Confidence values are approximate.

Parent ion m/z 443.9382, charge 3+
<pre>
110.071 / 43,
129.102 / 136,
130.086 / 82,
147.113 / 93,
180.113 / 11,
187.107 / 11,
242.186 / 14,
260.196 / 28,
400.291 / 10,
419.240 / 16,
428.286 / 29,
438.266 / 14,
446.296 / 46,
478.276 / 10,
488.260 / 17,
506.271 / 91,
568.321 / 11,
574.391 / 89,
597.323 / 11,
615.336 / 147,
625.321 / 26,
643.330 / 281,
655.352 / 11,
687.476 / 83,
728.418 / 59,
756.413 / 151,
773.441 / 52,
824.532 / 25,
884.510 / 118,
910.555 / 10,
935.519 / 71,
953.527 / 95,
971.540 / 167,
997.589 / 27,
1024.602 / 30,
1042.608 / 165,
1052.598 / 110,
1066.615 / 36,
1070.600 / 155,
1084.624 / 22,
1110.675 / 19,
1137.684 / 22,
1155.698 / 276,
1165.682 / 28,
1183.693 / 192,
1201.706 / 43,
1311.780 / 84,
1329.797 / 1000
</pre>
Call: RVYSHLKSVLK (near certain)
Modifications: none
Molecular formula: C61H104N18O15
Precursor mass error: -0.1 ppm
Matched intensity: 89%
Backbone bonds with an ion: 8 of 10
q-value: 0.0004
Measured neutral mass: 1328.793 Da
Order taken from the database: R1-Y3
Annotated peaks:
<pre>
110.071 / 43 "imm. H",
129.102 / 136 "y1-H2O",
130.086 / 82 "y1-NH3",
147.113 / 93 "y1",
180.113 / 11 "?",
187.107 / 11 "int(SV)",
242.186 / 14 "y2-H2O",
260.196 / 28 "y2",
400.291 / 10 "?",
419.240 / 16 "b3",
428.286 / 29 "y4-H2O",
438.266 / 14 "precursor-NH3(3+)",
446.296 / 46 "y4",
478.276 / 10 "a4",
488.260 / 17 "b4-H2O",
506.271 / 91 "b4",
568.321 / 11 "?",
574.391 / 89 "y5",
597.323 / 11 "?",
615.336 / 147 "a5",
625.321 / 26 "b5-H2O",
643.330 / 281 "b5",
655.352 / 11 "?",
687.476 / 83 "y6",
728.418 / 59 "a6",
756.413 / 151 "b6",
773.441 / 52 "?",
824.532 / 25 "y7",
884.510 / 118 "b7",
910.555 / 10 "?",
935.519 / 71 "?",
953.527 / 95 "b8-H2O",
971.540 / 167 "b8",
997.589 / 27 "?",
1024.602 / 30 "?",
1042.608 / 165 "a9",
1052.598 / 110 "b9-H2O",
1066.615 / 36 "?",
1070.600 / 155 "b9",
1084.624 / 22 "?",
1110.675 / 19 "?",
1137.684 / 22 "?",
1155.698 / 276 "a10",
1165.682 / 28 "b10-H2O",
1183.693 / 192 "b10",
1201.706 / 43 "?",
1311.780 / 84 "?",
1329.797 / 1000 "precursor"
</pre>

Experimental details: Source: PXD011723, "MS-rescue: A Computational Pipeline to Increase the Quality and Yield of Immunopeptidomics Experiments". The sample material stems from Homo sapiens. Sample conditions: strain: Jurkat; material: cells; health: T-cell acute lymphoblastic leukemia; treatment: lysis with Triton X-100; dose: 0.113% (w/v); detergent concentration: high relative to critical micelle concentration; extract: HLA class I immunoprecipitation (W6/32); fraction: pooled odd fractions. Measurement was carried out with no protease digestion. Acquired on Orbitrap Fusion Lumos.